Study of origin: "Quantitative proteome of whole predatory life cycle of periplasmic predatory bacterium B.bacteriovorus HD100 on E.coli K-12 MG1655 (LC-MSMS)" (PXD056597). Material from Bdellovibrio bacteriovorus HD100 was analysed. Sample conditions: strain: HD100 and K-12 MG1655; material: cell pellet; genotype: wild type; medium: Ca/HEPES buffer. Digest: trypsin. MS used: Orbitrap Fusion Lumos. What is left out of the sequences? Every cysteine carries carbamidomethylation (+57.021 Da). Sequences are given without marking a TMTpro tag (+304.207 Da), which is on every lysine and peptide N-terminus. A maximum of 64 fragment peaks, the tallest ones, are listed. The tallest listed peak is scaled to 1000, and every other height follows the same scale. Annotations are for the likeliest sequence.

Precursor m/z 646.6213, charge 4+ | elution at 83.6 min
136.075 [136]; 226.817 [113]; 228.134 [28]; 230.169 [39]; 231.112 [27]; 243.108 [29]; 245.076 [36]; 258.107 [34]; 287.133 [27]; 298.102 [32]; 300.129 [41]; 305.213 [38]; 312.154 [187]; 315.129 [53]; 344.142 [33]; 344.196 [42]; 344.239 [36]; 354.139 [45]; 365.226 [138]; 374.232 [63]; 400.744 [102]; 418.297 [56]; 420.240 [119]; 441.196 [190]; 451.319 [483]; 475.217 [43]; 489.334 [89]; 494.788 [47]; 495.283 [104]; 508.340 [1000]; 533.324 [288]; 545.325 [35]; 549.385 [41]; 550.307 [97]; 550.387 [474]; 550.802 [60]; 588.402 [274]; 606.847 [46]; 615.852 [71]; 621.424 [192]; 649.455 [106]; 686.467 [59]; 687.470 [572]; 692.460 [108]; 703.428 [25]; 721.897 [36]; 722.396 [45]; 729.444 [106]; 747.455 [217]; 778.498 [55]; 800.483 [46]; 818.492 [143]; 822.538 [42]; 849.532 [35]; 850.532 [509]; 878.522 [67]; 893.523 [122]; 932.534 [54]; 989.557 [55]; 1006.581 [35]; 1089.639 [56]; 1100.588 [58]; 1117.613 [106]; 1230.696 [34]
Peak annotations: 451.319 [y1+ +K], 508.340 [y2+ +G], 621.424 [y3+ +I], 692.460 [y4+ +A], 878.522 [y6+ +GE], 1006.581 [y7+ +Q], 420.240 [b1+ +D], 533.324 [b2+ +L], 747.455 [b4+ +LT], 818.492 [b5+ +A], 932.534 [b6+ +N], 989.557 [b7+ +G], 1117.613 [b8+ +Q], 1230.696 [b9+ +I], 494.788 [y7-H2O++], 495.283 [y7-NH3++], 729.444 [b4-H2O+], 800.483 [b5-H2O+], 1100.588 [b8-NH3+], 228.134 [int. VQ], 243.108 [int. ANG], 258.107 [int. GEA], 287.133 [int. TAN], 300.129 [int. NGQ], 315.129 [int. QGE], 305.213 [intact tag]
Call: DLLTANGQIFTVQGEAIGK (99%)
Mods: only the fixed ones; Elemental formula: C103[13C]14H193N25[15N]4O35; Theoretical neutral mass: 2582.4565 Da; Error: -0.2 ppm; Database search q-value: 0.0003; From protein: Malate dehydrogenase (mdh, P61973)
Looks chimeric with: LAVVYPVDEVVK (3+, m/z 647.06): 489.334 [b2+], 550.387 [y2+], 588.402 [b3+], 649.455 [y3+], 687.470 [b4+], 778.498 [y4+], 850.532 [b5+], 893.523 [y5+], 1089.639 [y7+]